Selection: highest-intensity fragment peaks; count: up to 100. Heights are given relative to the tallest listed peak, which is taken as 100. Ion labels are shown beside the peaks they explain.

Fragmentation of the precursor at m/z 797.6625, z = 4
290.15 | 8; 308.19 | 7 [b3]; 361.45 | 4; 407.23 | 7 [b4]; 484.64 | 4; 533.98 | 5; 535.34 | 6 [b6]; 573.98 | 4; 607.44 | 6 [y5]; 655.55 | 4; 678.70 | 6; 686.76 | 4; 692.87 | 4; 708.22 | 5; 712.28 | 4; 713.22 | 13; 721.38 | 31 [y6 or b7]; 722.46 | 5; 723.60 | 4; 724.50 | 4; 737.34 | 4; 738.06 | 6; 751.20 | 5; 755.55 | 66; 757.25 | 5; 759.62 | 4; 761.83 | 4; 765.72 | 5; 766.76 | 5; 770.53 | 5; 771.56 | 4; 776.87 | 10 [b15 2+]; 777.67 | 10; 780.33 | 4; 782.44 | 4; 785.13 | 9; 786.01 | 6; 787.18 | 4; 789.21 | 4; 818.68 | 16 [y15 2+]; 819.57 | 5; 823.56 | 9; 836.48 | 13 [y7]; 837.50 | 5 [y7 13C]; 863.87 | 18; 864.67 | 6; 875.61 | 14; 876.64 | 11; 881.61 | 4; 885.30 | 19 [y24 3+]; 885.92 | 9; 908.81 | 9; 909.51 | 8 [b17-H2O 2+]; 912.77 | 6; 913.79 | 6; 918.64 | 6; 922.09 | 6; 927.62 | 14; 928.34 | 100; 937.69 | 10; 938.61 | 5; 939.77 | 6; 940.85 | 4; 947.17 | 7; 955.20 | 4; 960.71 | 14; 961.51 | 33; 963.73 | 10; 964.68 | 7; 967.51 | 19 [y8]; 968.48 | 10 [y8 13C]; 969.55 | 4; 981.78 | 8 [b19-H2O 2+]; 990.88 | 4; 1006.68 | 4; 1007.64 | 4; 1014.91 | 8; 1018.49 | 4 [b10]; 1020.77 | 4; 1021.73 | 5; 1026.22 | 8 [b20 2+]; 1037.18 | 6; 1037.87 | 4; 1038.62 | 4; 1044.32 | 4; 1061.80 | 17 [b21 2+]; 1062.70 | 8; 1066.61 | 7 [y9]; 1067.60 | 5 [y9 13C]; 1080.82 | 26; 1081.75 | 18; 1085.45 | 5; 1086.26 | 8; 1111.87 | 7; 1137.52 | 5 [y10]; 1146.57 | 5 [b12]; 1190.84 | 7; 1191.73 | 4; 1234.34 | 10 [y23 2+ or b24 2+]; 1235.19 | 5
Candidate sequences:
1. GIHVGAWSPLGAYKDPWGSAAVMDNPILHK	confident, 99%
Mods: none
Formula: C147H219N39O39S
Precursor error: +4.3 ppm
Protein match: NADP-dependent oxidoreductase domain-containing protein (KIW84_074150, A0A9D4VRG1)
Protein positions: 201-230
Measured neutral mass: 3186.621 Da
Residues the ladder does not order: G1-H3, G5-A6, W7-L10, G11-A12, Y13-D15, P16-A20, D24-N25, P26-K30

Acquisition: Sample species: Lathyrus oleraceus. The sample: strain: k-3358 (low responsive); material: root; treatment: non-inoculated control; time: 4 weeks growth; medium: non-sterile soil. Digest: trypsin. Spectra were recorded on LTQ Orbitrap using CID fragmentation. MS2 resolution: low (0.5 m/z tolerance).